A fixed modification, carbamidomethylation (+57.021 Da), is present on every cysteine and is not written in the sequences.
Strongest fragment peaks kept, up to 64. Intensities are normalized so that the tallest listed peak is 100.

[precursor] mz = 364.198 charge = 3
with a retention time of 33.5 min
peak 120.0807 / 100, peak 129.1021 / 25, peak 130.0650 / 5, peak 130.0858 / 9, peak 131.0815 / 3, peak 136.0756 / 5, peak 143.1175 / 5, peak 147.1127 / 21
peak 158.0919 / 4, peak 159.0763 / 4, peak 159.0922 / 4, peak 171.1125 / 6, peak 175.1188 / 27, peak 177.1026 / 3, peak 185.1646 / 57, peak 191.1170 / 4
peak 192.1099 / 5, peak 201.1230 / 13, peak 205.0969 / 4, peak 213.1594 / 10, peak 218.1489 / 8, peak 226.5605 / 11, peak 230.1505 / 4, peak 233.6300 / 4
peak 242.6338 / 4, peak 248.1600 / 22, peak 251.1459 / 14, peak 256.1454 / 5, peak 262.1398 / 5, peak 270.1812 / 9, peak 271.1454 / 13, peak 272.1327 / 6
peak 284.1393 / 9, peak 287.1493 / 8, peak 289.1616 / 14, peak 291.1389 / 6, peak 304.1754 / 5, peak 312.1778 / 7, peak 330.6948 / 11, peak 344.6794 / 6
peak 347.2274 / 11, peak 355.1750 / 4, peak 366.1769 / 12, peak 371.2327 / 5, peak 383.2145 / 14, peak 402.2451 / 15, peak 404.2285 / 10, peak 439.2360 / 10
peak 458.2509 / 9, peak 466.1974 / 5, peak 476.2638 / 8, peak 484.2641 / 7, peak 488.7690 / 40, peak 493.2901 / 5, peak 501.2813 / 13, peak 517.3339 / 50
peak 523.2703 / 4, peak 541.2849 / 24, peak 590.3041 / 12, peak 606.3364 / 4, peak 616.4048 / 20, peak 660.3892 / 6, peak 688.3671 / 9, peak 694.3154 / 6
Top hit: FRATNPWAK - confident, 99%
Chemical formula: C51H75N15O12
Theoretical neutral mass: 1089.5720 Da
Bond coverage: 6 of 8
Fragment assignments:
| m/z | ion |
|---|---|
| 120.0807 | imm(F) |
| 129.1021 | y1-H2O |
| 130.0858 | y1-NH3 |
| 147.1127 | y1 |
| 159.0922 | imm(W) |
| 201.1230 | y2-NH3 |
| 218.1489 | y2 |
| 242.6338 | y4-NH3++ |
| 251.1459 | y4++ |
| 287.1493 | b2-NH3 |
| 304.1754 | b2 |
| 355.1750 | internal PWA |
| 404.2285 | y3 |
| 458.2509 | b4-H2O |
| 476.2638 | b4 |
| 501.2813 | y4 |
| 590.3041 | b5 |

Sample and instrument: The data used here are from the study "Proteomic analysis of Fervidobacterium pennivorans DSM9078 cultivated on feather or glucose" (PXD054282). The biological source of the sample is Fervidobacterium pennivorans DSM 9078. The sample: strain: DSM 9078; genome: CP003260. Digestion: trypsin. Spectrometer: Orbitrap Exploris 480.